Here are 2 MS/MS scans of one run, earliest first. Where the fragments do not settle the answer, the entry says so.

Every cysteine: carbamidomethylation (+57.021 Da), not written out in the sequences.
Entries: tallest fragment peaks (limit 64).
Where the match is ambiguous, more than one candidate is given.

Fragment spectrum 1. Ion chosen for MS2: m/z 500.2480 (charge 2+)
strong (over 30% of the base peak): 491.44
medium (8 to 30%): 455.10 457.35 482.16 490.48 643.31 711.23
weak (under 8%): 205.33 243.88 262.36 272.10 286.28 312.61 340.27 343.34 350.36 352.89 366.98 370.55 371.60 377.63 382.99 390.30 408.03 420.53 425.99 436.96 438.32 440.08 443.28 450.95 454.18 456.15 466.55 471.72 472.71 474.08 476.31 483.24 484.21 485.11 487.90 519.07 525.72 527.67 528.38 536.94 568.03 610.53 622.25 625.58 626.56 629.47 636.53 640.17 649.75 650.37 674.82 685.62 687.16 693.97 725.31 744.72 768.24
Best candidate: QDLDANAPR 90%
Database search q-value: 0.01
Peaks accounted for: 272.10 -> y2; 343.34 -> y3; 454.18 -> b4-18; 455.10 -> b4-17; 456.15 -> b4-17+i; 457.35 -> y4; 491.44 -> prec-18^2; 528.38 -> y5; 640.17 -> b6-17; 643.31 -> y6; 711.23 -> b7-17

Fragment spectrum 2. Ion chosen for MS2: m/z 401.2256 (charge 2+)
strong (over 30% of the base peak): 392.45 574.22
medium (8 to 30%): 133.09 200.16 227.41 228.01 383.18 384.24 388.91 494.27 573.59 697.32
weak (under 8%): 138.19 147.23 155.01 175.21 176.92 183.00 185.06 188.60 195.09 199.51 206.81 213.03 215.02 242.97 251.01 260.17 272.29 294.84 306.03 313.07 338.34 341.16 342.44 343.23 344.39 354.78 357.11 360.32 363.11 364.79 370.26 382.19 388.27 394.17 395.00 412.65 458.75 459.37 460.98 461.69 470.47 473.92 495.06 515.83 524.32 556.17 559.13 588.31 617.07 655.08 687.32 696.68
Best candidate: NLDVNVK 50%; or none of these 50%
Peaks accounted for: 147.23 -> y1; 200.16 -> a2; 228.01 -> b2; 360.32 -> y3; 392.45 -> prec-18^2; 574.22 -> y5; 687.32 -> y6

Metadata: Enzymatic digestion was performed using trypsin. Recorded with CID fragmentation (instrument: LTQ Orbitrap). MS2 resolution: low (0.5 m/z tolerance).